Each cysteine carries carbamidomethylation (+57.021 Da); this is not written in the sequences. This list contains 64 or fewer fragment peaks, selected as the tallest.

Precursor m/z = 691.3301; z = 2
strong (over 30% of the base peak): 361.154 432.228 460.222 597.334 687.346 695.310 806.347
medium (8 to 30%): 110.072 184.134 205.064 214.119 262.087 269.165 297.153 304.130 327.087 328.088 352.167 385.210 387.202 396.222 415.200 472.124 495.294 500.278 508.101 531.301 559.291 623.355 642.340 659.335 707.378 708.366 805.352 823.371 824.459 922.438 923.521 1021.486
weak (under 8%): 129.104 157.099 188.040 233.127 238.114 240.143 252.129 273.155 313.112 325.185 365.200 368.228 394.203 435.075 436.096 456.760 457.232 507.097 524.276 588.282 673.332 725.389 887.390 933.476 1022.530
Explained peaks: {"695.310": "y(6)", "823.371": "y(7)", "922.438": "y(8)", "157.099": "b(2)", "214.119": "b(3)", "361.154": "b(4)", "460.222": "b(5)", "559.291": "b(6)", "687.346": "b(7)", "273.155": "y(3)-H3PO4", "387.202": "y(4)-H3PO4", "500.278": "y(5)-H3PO4", "597.334": "y(6)-H3PO4", "725.389": "y(7)-H3PO4", "806.347": "y(7)-NH3", "824.459": "y(8)-H3PO4", "396.222": "b(5)-CH4SO", "495.294": "b(6)-CH4SO", "623.355": "b(7)-CH4SO", "129.104": "a(2)", "432.228": "a(5)", "642.340": "prec-H3PO4++", "659.335": "prec-CH4SO++", "205.064": "internal GM(+15.99)", "262.087": "internal GGM(+15.99)", "304.130": "internal GM(+15.99)V", "325.185": "internal VQP"}
Ranking:
  VGGM(+15.99)VVQPLNS(+79.97)GK - 99%
Modified residues: oxidation on M4 and phosphorylation on S11; Precursor error: -1.2 ppm; Intensity explained: 62%; Bonds covered: 6 of 12; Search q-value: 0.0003; Order taken from the database: V1-G2, P8-K13

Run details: Sample details: organism: Hordeum vulgare; strain: Golden Promise; material: embryo; extract: phosphopeptide enrichment (HAMMOC, titania). Cleavage enzyme: trypsin. Instrument for these spectra: TripleTOF 5600.